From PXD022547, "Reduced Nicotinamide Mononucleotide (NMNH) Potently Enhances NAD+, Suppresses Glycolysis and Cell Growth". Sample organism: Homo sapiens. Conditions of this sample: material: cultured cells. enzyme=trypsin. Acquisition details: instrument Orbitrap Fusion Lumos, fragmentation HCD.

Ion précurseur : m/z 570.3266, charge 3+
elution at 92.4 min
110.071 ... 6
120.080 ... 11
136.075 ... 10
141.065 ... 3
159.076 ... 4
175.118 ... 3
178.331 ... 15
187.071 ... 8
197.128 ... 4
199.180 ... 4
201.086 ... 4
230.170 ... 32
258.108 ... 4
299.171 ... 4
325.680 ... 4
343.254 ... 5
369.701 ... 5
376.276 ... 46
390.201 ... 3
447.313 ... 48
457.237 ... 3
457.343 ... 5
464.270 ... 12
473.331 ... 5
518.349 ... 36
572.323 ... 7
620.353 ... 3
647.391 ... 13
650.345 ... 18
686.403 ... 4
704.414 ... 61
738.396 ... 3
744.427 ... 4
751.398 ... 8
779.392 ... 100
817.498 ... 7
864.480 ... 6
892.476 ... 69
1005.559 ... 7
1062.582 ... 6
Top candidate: [TMT6plex]-SFWELIGEAAK[TMT6plex] [confident]
Explained intensity: 84%; Taxon: Homo sapiens; Precursor neutral mass: 1707.958 Da; Order not shown by the fragments: S1-F2
Peak assignments:
120.080 → immonium F
159.076 → GE-28 internal
187.071 → GE internal
201.086 → EA internal
230.170 → whole tag
258.108 → GEA internal
376.276 → y1
447.313 → y2
464.270 → b2
518.349 → y3
647.391 → y4
650.345 → b3
686.403 → y5-18
704.414 → y5
751.398 → a4
779.392 → b4
817.498 → y6
864.480 → a5
892.476 → b5
1005.559 → b6
1062.582 → b7